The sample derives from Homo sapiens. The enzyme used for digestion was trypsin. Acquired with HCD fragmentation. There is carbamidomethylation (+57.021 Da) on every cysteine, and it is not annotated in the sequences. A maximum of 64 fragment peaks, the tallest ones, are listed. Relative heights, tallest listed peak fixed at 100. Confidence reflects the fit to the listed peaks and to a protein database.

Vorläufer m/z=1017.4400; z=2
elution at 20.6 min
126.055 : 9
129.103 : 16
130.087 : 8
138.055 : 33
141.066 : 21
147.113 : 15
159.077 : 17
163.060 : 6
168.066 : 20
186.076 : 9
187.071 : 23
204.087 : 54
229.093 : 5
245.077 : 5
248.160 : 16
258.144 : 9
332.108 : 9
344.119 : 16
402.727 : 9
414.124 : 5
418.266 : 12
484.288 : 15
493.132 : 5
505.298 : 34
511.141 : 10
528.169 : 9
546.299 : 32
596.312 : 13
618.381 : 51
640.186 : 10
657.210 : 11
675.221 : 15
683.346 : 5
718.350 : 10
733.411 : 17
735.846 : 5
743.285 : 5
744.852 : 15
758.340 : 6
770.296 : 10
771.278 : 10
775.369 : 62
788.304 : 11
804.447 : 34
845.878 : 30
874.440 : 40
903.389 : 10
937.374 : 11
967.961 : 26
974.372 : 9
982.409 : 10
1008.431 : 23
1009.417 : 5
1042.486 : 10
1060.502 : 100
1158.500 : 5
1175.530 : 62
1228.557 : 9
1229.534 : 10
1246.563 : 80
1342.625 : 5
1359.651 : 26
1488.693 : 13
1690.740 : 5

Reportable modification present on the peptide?
Yes, this peptide has deamidation on N10.

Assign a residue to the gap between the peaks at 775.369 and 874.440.
The observed gap, 99.071, agrees with the residue mass of valine (V), 99.068.

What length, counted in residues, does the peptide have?
Length: 20 residues.

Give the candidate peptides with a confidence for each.
#1 GGNDSDELAN[+0.9840]GEVGGDRNEK | 99%

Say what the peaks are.
y1-H2O (129.103), y1-NH3 (130.087), y1 (147.113), internal AN[+0.9840]-CO (159.077), internal AN[+0.9840] (187.071), b3 (229.093), internal DE (245.077), y2-H2O (258.144), internal SDE (332.108), b4 (344.119), b5-NH3 (414.124), b6-H2O (528.169), y4 (546.299), b7-H2O (657.210), b7 (675.221), y6 (718.350), y14-H2O²⁺ (735.846), y14²⁺ (744.852), y7-NH3 (758.340), b8-H2O (770.296), b8-NH3 (771.278), y7 (775.369), b8 (788.304), y16²⁺ (845.878), y8 (874.440), y17²⁺ (903.389), b10 (974.372), precursor-H2O²⁺ (1008.431), y10-H2O (1042.486), y10 (1060.502), y11-NH3 (1158.500), y11 (1175.530), y12-H2O (1228.557), y12-NH3 (1229.534), y12 (1246.563), y13-NH3 (1342.625), y13 (1359.651), y14 (1488.693), y16 (1690.740)

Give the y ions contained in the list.
y1, y4, y6, y7, y8, y10, y11, y12, y13, y14, y16 and y17.

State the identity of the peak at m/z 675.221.
Ion b7 is the peak at m/z 675.221: the first 7 residues (GGNDSDE), charge 1+.

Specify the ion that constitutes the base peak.
What appears at m/z 1060.502 is y10, namely the last 10 residues (GEVGGDRNEK), charge 1+.